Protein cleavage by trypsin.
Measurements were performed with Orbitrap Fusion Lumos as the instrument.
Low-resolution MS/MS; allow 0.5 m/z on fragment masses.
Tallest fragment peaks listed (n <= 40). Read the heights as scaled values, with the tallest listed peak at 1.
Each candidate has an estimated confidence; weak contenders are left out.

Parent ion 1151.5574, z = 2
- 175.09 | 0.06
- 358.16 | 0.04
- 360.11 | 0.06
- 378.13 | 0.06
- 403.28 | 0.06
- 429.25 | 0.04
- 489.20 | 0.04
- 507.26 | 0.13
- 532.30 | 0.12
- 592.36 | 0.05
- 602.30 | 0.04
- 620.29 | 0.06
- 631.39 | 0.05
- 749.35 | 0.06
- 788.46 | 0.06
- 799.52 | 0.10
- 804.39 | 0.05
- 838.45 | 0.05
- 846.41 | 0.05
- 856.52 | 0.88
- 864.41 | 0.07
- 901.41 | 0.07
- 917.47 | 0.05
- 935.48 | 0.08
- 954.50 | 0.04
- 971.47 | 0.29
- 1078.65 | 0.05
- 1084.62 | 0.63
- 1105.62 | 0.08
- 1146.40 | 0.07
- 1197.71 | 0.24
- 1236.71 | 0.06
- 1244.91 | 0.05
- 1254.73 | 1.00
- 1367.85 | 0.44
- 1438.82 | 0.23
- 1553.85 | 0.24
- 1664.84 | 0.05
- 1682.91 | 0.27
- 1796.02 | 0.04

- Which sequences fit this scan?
  FDDEIEDALGILDGPAVELDR, 0.99

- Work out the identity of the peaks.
  175.09 y1, 360.11 b3-18, 378.13 b3, 403.28 y3, 489.20 b4-18, 507.26 b4, 532.30 y4, 592.36 a5, 602.30 b5-18, 620.29 b5, 631.39 y5, 749.35 b6, 799.52 y7, 838.45 y8-18, 846.41 b7-18, 856.52 y8, 864.41 b7, 917.47 b8-18, 935.48 b8, 954.50 y9-17, 971.47 y9, 1084.62 y10, 1105.62 b10, 1197.71 y11, 1236.71 y12-18, 1254.73 y12, 1367.85 y13, 1438.82 y14, 1553.85 y15, 1664.84 y16-18, 1682.91 y16, 1796.02 y17